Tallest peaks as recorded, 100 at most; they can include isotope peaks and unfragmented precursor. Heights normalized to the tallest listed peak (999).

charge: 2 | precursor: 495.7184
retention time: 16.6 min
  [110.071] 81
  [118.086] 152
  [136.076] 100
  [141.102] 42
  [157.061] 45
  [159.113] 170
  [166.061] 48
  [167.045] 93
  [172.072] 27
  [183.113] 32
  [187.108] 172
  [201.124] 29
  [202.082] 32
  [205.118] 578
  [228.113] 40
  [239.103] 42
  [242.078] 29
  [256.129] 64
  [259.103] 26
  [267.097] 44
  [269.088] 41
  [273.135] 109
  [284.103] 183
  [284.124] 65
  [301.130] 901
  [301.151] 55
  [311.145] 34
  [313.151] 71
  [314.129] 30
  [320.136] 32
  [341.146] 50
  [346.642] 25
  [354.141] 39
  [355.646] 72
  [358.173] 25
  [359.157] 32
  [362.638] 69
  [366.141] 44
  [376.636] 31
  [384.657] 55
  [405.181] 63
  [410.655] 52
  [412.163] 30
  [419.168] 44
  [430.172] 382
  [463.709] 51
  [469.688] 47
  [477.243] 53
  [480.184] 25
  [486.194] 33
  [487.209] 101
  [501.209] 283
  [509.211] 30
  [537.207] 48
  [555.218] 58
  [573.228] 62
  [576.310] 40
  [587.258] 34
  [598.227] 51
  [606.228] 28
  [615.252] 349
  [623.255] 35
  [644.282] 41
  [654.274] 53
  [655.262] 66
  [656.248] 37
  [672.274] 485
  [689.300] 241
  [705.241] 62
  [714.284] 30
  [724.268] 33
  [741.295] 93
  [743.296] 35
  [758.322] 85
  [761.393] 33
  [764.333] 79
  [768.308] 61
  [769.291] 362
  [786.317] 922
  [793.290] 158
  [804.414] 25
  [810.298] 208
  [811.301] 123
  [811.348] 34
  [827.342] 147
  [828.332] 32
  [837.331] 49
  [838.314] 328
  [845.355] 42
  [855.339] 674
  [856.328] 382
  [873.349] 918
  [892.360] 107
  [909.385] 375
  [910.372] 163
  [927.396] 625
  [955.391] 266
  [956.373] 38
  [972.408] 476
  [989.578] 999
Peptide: YHEANGNSV 99%
Mods: none
Monoisotopic mass: 989.4203 Da
Mass error: +2.0 ppm
Intensity explained: 52%
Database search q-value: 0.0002
Protein match: Serine/threonine/tyrosine-interacting-like protein 2 (STYXL2, Q5VZP5)
Location: 993-1001
Organism: Homo sapiens
Neutral mass: 989.422 Da
Order not shown by the fragments: Y1-H2
Peaks accounted for:
  786.317 b7
  873.349 b8
  301.130 b2
  855.339 b8-H2O
  205.118 y2
  672.274 b6
  430.172 b3
  856.328 b8-NH3
  769.291 b7-NH3
  615.252 b5
  501.209 b4
  187.108 y2-H2O
  118.086 y1
  273.135 a2
  487.209 parent-NH3(2+)
  136.076 imm(Y)
  758.322 a7
  110.071 imm(H)
  405.181 y8-H2O(2+)
  768.308 b7-H2O
  384.657 b7-H2O(2+)
  301.151 y3-H2O
  598.227 b5-NH3
  845.355 a8
  644.282 a6
  587.258 a5
  359.157 y4-NH3
  202.082 int. NS
  412.163 b3-H2O
  172.072 int. NG
  259.103 int. GNS
  358.173 y4-H2O

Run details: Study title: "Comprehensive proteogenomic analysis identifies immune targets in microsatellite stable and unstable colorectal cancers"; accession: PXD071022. The specimen is from Homo sapiens. Experimental condition: material: primary tumor tissue (colon); clinical group: colorectal adenocarcinoma; extract: HLA class I peptides (W6/32 immunoprecipitation). No enzymatic digestion preceded the measurement of these peptides. Spectra were acquired on Orbitrap Ascend.